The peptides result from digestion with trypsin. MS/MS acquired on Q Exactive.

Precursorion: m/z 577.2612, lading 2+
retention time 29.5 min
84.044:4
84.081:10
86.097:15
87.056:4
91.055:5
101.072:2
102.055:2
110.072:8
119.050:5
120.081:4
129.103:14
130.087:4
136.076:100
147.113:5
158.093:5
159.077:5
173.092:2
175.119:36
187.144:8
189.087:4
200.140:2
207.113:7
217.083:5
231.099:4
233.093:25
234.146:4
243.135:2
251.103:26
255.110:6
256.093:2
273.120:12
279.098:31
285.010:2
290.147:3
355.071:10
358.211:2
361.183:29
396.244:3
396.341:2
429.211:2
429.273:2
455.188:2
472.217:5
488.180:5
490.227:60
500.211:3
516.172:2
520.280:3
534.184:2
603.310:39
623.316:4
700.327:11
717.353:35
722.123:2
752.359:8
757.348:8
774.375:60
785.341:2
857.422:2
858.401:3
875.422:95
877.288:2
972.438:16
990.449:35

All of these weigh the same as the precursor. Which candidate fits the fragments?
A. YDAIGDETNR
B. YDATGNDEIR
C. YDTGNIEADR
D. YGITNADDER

(C)

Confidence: very high, 99%
Fragment annotation: immonium Y at 136.076; y8 at 875.422; y7 at 774.375; y4 at 490.227; y5 at 603.310; y1 at 175.119; y9 at 990.449; y6 at 717.353; b2 at 279.098; y3 at 361.183; a2 at 251.103; y9-H2O at 972.438; immonium L/I at 86.097; y2-NH3 at 273.120; y6-NH3 at 700.327; y7-NH3 at 757.348; y1-NH3 at 158.093; y4-H2O at 472.217; internal TG at 159.077; internal DT at 217.083; immonium E-H2O at 84.044; immonium N at 87.056; internal DT-CO at 189.087; y8-NH3 at 858.401; y2 at 290.147; immonium E at 102.055; b5-NH3 at 534.184; internal IE at 243.135; y8-H2O^2+ at 429.211